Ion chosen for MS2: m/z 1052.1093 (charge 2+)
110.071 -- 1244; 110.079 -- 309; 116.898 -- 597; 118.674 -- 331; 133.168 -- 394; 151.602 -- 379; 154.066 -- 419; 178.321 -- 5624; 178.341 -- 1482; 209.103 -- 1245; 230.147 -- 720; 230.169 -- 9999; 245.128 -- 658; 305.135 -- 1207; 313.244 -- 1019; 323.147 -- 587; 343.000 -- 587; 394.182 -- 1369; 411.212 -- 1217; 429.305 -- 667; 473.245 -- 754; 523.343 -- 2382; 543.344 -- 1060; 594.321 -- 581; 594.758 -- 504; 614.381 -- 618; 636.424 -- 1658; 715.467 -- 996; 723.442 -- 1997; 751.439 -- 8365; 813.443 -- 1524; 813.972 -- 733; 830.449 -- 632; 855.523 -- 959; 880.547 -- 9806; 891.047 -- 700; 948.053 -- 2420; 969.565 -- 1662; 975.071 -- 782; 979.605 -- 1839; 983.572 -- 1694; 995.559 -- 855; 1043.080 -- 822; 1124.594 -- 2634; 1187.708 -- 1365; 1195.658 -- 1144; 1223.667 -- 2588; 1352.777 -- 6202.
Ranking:
1. HANAK[TMT6plex]PFEVPFLK[TMT6plex]F	firm, 99%
Mods: a TMT 6/10/11-plex tag on K5 and a TMT 6/10/11-plex tag on K13 | Monoisotopic mass: 2102.2083 Da | Mass error: -2.0 ppm | Bonds covered: 11 of 13 | From protein: ADP-sugar pyrophosphatase (NUDT5, Q9UKK9) | Protein positions: 206-219 | Organism: Homo sapiens | Order not fixed by the main ion series: P6-F7, P10-F11
Ion assignments: {"110.071": "imm. H", "209.103": "b2", "230.169": "intact tag", "245.128": "internal-PF", "305.135": "b3-H2O", "323.147": "b3", "394.182": "b4", "523.343": "y2", "543.344": "internal-NAK[TMT6plex]", "614.381": "internal-ANAK[TMT6plex]", "636.424": "y3", "715.467": "internal-PFLK[TMT6plex]", "723.442": "a5", "751.439": "b5", "855.523": "y10(2+)", "880.547": "y5", "891.047": "y11(2+)", "948.053": "y12(2+)", "969.565": "b13(2+)", "975.071": "y13-NH3(2+)", "979.605": "y6", "983.572": "y13(2+)", "995.559": "b7", "1124.594": "b8", "1223.667": "b9", "1352.777": "y9"}

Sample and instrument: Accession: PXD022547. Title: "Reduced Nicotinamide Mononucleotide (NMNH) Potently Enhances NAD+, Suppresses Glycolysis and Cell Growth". Sample from Homo sapiens. Proteolysis: trypsin. Recorded with HCD fragmentation (instrument: Orbitrap Fusion Lumos).